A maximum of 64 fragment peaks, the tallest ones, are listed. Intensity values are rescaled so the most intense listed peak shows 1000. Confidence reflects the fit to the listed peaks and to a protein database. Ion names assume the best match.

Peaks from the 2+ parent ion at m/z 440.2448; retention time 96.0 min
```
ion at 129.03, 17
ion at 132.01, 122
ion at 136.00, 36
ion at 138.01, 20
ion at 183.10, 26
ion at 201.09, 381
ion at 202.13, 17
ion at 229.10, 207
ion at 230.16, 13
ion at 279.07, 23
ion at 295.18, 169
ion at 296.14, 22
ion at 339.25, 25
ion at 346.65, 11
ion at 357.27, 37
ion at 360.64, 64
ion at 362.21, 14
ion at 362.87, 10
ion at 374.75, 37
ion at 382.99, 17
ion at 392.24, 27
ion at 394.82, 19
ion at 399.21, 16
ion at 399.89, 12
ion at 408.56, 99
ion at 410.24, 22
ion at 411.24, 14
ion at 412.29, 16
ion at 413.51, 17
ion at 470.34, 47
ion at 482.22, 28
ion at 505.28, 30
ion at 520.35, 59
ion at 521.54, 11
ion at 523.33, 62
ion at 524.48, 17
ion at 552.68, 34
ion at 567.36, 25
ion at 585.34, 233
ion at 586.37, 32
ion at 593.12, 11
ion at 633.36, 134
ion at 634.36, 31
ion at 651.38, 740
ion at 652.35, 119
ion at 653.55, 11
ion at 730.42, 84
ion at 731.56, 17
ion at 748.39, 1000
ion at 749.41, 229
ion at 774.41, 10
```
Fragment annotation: 132.01 -> y1 +L, 295.18 -> y2 +Y, 410.24 -> y3 +D, 523.33 -> y4 +L, 651.38 -> y5 +K, 229.10 -> b2 +DL, 357.27 -> b3 +K, 470.34 -> b4 +L, 585.34 -> b5 +D, 748.39 -> b6 +Y, 392.24 -> y3-H2O, 505.28 -> y4-H2O, 633.36 -> y5-H2O, 339.25 -> b3-H2O, 567.36 -> b5-H2O, 730.42 -> b6-H2O, 201.09 -> a2, 136.00 -> Imm-Y, 524.48 -> y4 M+1, 586.37 -> b5 M+1, 652.35 -> y5 M+1, 731.56 -> b6-H2O M+1, 749.41 -> b6 M+1
Putative peptide: DLKLDYL (0.99)
PTMs: none
Molecular formula: C41H66N8O13
Monoisotopic mass: 878.4749 Da
Precursor error: +0.1 ppm
Matched intensity: 85%
Bonds covered: 5 of 6
Protein match: Uncharacterized oxidoreductase C26F1.07 (SPAC26F1.07, Q10494)
Protein's organism: Schizosaccharomyces pombe
Observed mass: 878.475 Da
Stretches of unproven order: D1-L2

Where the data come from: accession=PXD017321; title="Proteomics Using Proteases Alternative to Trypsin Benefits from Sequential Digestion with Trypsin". The sample originates from Schizosaccharomyces pombe OY26. Recorded for this sample: strain: oy26; material: whole cell lysate; extract: in-gel digest with AspN. enzyme=Asp-N. MS2 spectra: CID, acquired on LTQ Orbitrap Elite. Low-resolution MS/MS; allow 0.5 m/z on fragment masses.